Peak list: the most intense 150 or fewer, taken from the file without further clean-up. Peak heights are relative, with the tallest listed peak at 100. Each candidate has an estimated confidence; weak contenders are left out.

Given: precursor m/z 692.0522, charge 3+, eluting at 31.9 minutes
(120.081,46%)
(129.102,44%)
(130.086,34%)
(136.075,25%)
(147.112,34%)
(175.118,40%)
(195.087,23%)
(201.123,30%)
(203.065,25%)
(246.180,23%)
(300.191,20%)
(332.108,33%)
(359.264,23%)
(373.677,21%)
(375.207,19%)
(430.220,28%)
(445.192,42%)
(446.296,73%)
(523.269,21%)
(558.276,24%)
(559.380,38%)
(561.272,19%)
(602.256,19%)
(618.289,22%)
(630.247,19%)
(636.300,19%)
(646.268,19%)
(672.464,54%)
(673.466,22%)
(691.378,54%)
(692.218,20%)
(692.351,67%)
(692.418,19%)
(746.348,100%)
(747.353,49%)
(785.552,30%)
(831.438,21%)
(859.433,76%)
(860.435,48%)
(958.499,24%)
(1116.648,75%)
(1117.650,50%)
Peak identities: {"746.35": "b7", "859.43": "b8", "1116.65": "y10", "446.30": "y4", "672.46": "y6", "1117.65": "y10+i", "747.35": "b7+i", "860.44": "b8+i", "129.10": "y1-H2O", "445.19": "int SDEL", "559.38": "y5", "147.11": "y1", "130.09": "y1-NH3", "332.11": "int SDE", "785.55": "y7", "201.12": "int IS", "430.22": "b8(2+)", "203.07": "int SD", "958.50": "b9", "246.18": "y2", "359.26": "y3", "618.29": "b6", "673.47": "y6+i", "831.44": "a8", "523.27": "b10(2+)", "373.68": "b7(2+)", "300.19": "int LVS", "375.21": "b3", "561.27": "b5", "636.30": "b12-H2O(2+)"}
Best candidate: KVM(+15.99)DAGQLVSDELIISLVK [firm]
Mods: oxidation on M3 | Elemental formula: C91H160N22O30S | Calculated mass: 2073.1391 Da | Precursor mass error: -2.1 ppm | Bond coverage: 14 of 18 | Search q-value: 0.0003 | Measured neutral mass: 2073.135 Da | Order taken from the database: K1-M3, D4-A5, D11-E12

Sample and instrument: Conditions of this sample: material: biological traces on historical clothing; extract: SDS-PAGE single band, trypsin digest. Protein cleavage by trypsin. Spectra were acquired on Orbitrap Astral.